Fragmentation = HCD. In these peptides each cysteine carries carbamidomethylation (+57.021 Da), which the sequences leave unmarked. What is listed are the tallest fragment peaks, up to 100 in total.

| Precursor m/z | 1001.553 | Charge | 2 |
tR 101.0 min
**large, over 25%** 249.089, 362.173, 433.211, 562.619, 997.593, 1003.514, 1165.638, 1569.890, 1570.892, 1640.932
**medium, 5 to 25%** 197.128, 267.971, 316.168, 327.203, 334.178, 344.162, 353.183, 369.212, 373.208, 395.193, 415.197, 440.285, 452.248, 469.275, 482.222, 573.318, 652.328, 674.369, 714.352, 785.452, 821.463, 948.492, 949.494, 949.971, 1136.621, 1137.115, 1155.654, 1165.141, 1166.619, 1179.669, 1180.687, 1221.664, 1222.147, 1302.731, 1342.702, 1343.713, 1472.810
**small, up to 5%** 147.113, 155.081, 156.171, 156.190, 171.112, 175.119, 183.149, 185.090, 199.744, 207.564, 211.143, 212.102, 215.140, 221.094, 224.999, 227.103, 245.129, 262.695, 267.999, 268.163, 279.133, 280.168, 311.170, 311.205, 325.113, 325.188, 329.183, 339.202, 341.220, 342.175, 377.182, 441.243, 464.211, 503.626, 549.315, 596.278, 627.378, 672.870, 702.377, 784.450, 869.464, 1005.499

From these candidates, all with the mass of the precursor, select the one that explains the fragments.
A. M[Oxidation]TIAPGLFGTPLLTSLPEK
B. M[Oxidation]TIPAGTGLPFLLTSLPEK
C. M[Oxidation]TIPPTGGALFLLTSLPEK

A, sequence M[Oxidation]TIAPGLFGTPLLTSLPEK.

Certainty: 99%
Peak identities:
mz,ion
147.113,y1 +K
373.208,y3 +PE
573.318,y5 +SL
674.369,y6 +T
997.593,y9 +PLL
1155.654,y11 +GT
1302.731,y12 +F
1472.810,y14 +GL
1569.890,y15 +P
785.452,y15++
1640.932,y16 +A
249.089,b2 +M[Oxidation]T
362.173,b3 +I
433.211,b4 +A
1005.499,b10
185.090,b2-CH4SO
344.162,b3-H2O
369.212,b4-CH4SO
415.197,b4-H2O
221.094,a2
334.178,a3
268.163,int PGL
339.202,int IAPG
1570.892,y15 13C